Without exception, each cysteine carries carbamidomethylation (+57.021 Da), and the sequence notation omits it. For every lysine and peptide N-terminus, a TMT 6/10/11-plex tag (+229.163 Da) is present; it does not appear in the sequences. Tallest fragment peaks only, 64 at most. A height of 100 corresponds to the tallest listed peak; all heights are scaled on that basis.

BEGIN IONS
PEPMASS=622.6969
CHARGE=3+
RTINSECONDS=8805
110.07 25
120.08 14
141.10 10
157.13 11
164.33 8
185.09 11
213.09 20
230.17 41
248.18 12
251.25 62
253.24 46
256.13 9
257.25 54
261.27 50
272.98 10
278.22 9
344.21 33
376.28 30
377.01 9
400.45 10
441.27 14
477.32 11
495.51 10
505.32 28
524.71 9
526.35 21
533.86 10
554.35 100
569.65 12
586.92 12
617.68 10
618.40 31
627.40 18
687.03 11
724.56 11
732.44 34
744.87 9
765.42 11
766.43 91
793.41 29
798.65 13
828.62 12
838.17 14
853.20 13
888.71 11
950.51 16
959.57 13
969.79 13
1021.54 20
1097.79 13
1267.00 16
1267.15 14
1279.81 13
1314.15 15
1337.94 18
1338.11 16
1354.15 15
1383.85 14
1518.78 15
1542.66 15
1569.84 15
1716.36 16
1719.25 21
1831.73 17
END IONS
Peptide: NPLPDPSAINLEK
Confidence: near certain, 99%
Modified residues: only the fixed ones | Share of listed intensity explained: 36% | Cleavages seen: 10 of 12 | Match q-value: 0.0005 | Precursor neutral mass: 1865.069 Da | Order taken from the database: P4-D5, P6-S7
What each peak is: 230.17: whole tag; 256.13: internal-PSA; 344.21: b(1); 376.28: y(1); 441.27: b(2); 505.32: y(2); 526.35: a(3); 554.35: b(3); 618.40: y(3); 732.44: y(4); 766.43: b(5); 950.51: b(7); 1021.54: b(8)

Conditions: The sample comes from Mytilus galloprovincialis. Conditions of this sample: run type: fraction series; material: gills; mixed conditions: control, solvent control (acetone) and TDCPP 10 µg/L at 7 and 28 days; extract: high pH reversed-phase peptide fraction; fraction: fraction 5. Protease: trypsin. Spectra from LTQ Orbitrap Elite.